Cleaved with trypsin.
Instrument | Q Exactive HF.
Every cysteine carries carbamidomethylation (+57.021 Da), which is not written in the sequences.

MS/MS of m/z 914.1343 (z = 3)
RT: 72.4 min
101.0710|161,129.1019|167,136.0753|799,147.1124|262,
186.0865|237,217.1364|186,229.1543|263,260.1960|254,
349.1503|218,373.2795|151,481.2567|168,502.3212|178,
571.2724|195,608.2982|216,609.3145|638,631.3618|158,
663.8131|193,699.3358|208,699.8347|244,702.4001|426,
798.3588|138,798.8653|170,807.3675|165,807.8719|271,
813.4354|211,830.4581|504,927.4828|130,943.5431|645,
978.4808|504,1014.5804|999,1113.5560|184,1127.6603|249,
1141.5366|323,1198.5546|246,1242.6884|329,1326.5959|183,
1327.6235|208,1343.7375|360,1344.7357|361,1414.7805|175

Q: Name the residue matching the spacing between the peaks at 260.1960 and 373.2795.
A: The separation is 113.0835, consistent with leucine or isoleucine (L/I) at residue mass 113.0841.

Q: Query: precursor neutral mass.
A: 2739.381 Da, where the mass equals 3 times (m/z − 1.00728).

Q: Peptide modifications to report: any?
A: No modification to report.

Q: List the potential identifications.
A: IMVHQPSGGAYGQATDIAIQAEEILK
Confidence: high, 99%
Alternatives: none

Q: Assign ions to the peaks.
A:
147.11 → y1
260.20 → y2
373.28 → y3
502.32 → y4
631.36 → y5
702.40 → y6
830.46 → y7
943.54 → y8
1014.58 → y9
1127.66 → y10
1242.69 → y11
1343.74 → y12
1414.78 → y13
481.26 → b4
609.31 → b5
978.48 → b10
1141.54 → b11
571.27 → b11^2
1198.55 → b12
663.81 → b13^2
699.34 → b14^2
807.37 → b16^2
129.10 → y1-H2O
813.44 → y7-NH3
798.36 → b16-H2O^2
217.14 → a2
186.09 → internal GQ
349.15 → internal YGQ
101.07 → imm Q
136.08 → imm Y
699.83 → b14^2 13C
798.87 → b16-H2O^2 13C
807.87 → b16^2 13C
1344.74 → y12 13C

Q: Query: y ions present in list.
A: y1, y2, y3, y4, y5, y6, y7, y8, y9, y10, y11, y12 and y13.

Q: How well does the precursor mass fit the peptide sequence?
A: -3.3 ppm, based on a calculated m/z of 914.1373.